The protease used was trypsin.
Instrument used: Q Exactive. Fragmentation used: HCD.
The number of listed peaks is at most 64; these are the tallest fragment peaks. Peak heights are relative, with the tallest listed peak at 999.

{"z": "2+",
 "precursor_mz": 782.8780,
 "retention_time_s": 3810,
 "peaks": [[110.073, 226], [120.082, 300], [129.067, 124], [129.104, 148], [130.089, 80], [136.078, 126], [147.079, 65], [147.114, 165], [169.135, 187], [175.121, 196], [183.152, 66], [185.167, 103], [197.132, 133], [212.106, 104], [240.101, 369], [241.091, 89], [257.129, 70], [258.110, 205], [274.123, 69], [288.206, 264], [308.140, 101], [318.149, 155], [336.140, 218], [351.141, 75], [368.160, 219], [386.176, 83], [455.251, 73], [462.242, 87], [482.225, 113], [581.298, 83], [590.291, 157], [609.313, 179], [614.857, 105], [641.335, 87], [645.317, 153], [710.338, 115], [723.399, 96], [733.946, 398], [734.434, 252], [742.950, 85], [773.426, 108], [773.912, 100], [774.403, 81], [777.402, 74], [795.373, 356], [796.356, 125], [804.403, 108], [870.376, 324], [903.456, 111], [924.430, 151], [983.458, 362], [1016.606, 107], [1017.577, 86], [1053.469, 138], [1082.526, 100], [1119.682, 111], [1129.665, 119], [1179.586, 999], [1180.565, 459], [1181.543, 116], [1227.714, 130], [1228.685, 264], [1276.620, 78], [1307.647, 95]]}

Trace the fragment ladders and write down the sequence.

Precursor: m/z 782.8780; charge: 2+; neutral mass: 1563.741 Da.

Starting from water plus a proton (19.018), the y series reads from the C-terminus:
y1 175.121: +156.103 = R
y3 482.225: +307.104 = tentatively C(+57.02) + F, order unknown
y4 581.298: +99.073 = V
y5 710.338: +129.040 = E
y6 870.376: +160.038 = C(+57.02)
y7 983.458: +113.082 = L/I
y8 1082.526: +99.068 = V
y9 1179.586: +97.060 = P
y10 1307.647: +128.061 = Q
Delta mass, final y ion to intact peptide (MH+): 257.10 = tentatively A + W, or C(+57.02) + P, or E + Q, order unknown

b ladder from the N-terminus, baseline proton = 1.007:
b2 258.110: +257.103 = tentatively A + W, or C(+57.02) + P, or E + Q, order unknown
b3 386.176: +128.066 = Q

Together the steps give [257.103]QPVLC(+57.02)EV[307.104]R, with each open stretch written as its mass. Each L may be isoleucine.

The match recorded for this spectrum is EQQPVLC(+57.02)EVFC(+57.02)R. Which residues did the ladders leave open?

257.103: EQ, 257.101 by calculation
307.104: FC(+57.02), 307.099 by calculation
The whole peptide comes to 1563.717 Da, against 1563.741 measured.

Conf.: 99%
Fragment ions: y9 (1179.586), b2-H2O (240.101), y7 (983.458), y6 (870.376), imm. F (120.082), b3-H2O (368.160), b2 (258.110), y1 (175.121), y9(2+) (590.291), y10-H2O(2+) (645.317), y5 (710.338), y3 (482.225), y8 (1082.526), y10 (1307.647), y4 (581.298), b3 (386.176)